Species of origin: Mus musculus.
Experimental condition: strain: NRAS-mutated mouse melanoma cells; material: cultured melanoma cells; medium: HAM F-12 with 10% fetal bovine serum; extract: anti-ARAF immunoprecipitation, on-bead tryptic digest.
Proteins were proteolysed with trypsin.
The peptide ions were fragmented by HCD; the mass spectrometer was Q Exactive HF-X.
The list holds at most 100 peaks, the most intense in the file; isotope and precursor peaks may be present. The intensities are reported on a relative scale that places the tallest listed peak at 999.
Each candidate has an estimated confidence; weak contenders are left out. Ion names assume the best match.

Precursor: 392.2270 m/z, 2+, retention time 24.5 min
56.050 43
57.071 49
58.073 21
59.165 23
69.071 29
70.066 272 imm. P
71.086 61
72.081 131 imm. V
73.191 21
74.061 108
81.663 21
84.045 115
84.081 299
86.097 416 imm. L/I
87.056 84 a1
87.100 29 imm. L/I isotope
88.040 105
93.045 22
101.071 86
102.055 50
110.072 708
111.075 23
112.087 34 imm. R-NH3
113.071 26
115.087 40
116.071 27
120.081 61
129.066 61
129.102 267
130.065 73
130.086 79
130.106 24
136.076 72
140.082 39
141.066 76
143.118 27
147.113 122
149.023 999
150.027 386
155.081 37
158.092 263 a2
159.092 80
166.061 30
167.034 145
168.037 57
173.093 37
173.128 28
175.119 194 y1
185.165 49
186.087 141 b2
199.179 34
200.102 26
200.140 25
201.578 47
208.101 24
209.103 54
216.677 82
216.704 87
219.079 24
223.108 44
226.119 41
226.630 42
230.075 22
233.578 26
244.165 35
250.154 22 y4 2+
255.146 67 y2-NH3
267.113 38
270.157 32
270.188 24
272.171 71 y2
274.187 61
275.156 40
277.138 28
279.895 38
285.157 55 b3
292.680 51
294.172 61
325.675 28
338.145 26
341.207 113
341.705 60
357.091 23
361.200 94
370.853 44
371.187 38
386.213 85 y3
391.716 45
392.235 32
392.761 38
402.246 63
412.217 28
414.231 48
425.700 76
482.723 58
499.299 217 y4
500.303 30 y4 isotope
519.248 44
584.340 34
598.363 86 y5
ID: NAVINPR - good
Mods: none
Molecular formula: C33H58N12O10
Theoretical neutral mass: 782.4399 Da
Share of listed intensity explained: 25%
Backbone bonds with an ion: 5 of 6
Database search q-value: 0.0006
Measured neutral mass: 782.439 Da